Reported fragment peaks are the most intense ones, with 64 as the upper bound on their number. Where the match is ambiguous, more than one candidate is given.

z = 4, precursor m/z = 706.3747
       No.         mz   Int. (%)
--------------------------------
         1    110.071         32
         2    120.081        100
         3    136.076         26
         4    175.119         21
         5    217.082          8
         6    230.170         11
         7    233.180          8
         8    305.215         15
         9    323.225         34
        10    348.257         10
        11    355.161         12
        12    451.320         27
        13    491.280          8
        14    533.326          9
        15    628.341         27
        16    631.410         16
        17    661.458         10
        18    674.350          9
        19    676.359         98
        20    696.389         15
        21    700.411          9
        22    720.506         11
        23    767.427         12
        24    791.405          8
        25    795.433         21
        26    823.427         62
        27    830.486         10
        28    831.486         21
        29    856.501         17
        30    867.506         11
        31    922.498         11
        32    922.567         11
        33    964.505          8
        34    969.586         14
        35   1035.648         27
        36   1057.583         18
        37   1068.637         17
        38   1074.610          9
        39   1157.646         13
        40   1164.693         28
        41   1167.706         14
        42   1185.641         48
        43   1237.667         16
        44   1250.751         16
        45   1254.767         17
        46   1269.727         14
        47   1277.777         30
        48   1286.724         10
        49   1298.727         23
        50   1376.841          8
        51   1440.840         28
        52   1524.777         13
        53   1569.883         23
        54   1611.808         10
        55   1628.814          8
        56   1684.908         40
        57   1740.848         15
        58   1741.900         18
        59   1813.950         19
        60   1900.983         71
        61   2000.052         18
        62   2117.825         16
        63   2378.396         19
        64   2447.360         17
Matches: {"(tmtpro)-EGQGFVSEDEYLEISDIK(tmtpro)R": "99%"}
Modified residues: a TMTpro tag on the N-terminus and a TMTpro tag on K18 | Molecular formula: C112[13C]14H198N26[15N]4O42 | Mass error: +2.3 ppm | Bonds covered: 14 of 18 | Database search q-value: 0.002 | Protein: Opioid-binding protein/cell adhesion molecule (Opcml, P32736) | Protein positions: 176-194 | Protein's organism: Rattus norvegicus | Order taken from the database: E1-G2, Q3-G4, S15-D16, I17-K18
Peak labels:
m/z 120.081: F immonium
m/z 676.359: b4
m/z 1900.983: y13
m/z 823.427: b5
m/z 1684.908: y11
m/z 1277.777: y8
m/z 1164.693: y7
m/z 1440.840: y9
m/z 1035.648: y6
m/z 136.076: Y immonium
m/z 1569.883: y10
m/z 795.433: a5
m/z 175.119: y1
m/z 1813.950: y12
m/z 2000.052: y14
m/z 305.215: cleaved tag
m/z 922.567: y5
m/z 720.506: y3
m/z 922.498: b6
m/z 491.280: b2
m/z 217.082: int. SE

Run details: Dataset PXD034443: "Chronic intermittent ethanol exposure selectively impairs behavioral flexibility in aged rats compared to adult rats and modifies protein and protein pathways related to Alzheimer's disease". Organism(s): Rattus norvegicus. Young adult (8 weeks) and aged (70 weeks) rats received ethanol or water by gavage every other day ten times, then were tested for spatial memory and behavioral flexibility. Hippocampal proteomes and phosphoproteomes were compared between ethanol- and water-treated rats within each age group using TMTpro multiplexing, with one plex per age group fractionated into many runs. The sample: material: hippocampus; time: aged (70 weeks old at start); tmt mix: ethanol gavage and water gavage rats; fraction: 14. Proteolysis: trypsin. MS used: Q Exactive HF.